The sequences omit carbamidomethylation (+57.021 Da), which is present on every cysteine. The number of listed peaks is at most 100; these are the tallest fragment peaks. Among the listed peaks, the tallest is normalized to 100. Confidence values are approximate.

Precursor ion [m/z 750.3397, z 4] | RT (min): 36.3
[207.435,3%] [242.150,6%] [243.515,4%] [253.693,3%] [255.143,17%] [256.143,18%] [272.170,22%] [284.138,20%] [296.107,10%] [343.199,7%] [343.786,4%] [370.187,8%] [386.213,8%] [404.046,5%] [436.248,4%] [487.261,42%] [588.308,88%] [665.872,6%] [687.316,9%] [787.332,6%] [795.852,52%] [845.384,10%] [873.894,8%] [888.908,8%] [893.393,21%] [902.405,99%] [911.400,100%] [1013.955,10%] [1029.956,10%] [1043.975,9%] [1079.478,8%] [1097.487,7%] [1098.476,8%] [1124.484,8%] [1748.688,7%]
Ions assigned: 242.150 is b3; 255.143 is y2-NH3; 256.143 is int(PW-CO); 272.170 is y2; 284.138 is int(PW); 386.213 is y3; 487.261 is y4; 588.308 is y5; 787.332 is b14-NH3(2+); 795.852 is b14(2+); 845.384 is b15(2+); 873.894 is b16(2+); 893.393 is y7-H2O; 902.405 is b17(2+); 911.400 is y7; 1043.975 is b19(2+); 1079.478 is y8-H2O; 1097.487 is y8
Match: AGLEKNYCRNPDGDVGGPWCYTTNPR isolated at M+1
ID confidence: 90%
Molecular formula: C127H189N39O42S2; Calculated monoisotopic mass: 2996.3294 Da; Backbone bonds with an ion: 11 of 25; Protein match: Plasminogen (PLG, P00747); Location: 524-549; Neutral mass: 2997.330 Da (M+1 peak)

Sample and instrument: The sample was taken from Homo sapiens. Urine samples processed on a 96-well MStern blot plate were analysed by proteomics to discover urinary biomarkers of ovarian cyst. Recorded for this sample: material: urine; method: MStern blot, Q Exactive, 75 min gradient, DDA. The protease used was trypsin. Fragmentation method: HCD.